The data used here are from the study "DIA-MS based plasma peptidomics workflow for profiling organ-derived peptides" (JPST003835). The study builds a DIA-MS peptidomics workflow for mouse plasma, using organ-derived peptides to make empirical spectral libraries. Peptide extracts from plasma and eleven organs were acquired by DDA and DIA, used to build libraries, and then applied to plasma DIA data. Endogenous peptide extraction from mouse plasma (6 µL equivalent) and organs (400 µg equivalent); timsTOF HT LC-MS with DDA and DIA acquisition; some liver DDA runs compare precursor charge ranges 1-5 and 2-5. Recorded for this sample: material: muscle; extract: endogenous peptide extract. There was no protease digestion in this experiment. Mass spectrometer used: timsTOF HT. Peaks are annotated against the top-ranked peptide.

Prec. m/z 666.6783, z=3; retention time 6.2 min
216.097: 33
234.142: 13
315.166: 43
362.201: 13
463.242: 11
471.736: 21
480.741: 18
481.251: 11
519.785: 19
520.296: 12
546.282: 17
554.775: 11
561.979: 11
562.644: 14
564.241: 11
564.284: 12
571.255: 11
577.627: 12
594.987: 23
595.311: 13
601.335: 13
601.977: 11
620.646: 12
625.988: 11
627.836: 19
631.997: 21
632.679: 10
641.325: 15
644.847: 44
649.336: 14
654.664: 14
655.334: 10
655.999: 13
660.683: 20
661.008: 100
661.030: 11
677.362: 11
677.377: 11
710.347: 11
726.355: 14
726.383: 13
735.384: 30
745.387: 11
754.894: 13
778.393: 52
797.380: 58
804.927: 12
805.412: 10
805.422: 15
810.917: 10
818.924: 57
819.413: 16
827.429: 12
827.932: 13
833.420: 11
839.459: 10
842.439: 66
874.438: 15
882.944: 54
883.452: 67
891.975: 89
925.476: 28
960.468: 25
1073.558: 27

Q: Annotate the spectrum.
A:
| m/z | ion |
|---|---|
| 234.142 | y2 +KS |
| 362.201 | y3 +Q |
| 710.347 | y6 +YGQ |
| 797.380 | y7 +S |
| 925.476 | y8 +K |
| 463.242 | y8^2 |
| 519.785 | y9^2 +L |
| 778.393 | y14^2 |
| 842.439 | y15^2 +K |
| 891.975 | y16^2 +V |
| 594.987 | y16^3 |
| 216.097 | b2 +SQ |
| 315.166 | b3 +V |
| 745.387 | b7 |
| 960.468 | b9 +SQ |
| 480.741 | b9^2 |
| 1073.558 | b10 +L |
| 601.335 | b11^2 +K |
| 644.847 | b12^2 +S |
| 726.383 | b13^2 +Y |
| 754.894 | b14^2 +G |
| 818.924 | b15^2 +Q |
| 882.944 | b16^2 +Q |
| 726.355 | y13-17^2 |
| 833.420 | y15-18^2 |
| 883.452 | y16-17^2 |
| 641.325 | b6-17 |
| 471.736 | b9-18^2 |
| 874.438 | b16-17^2 |
| 660.683 | precursor-18^3 |
| 661.008 | precursor-17^3 |

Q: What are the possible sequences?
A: SQVKSQSSQLKSYGQQKS 0.99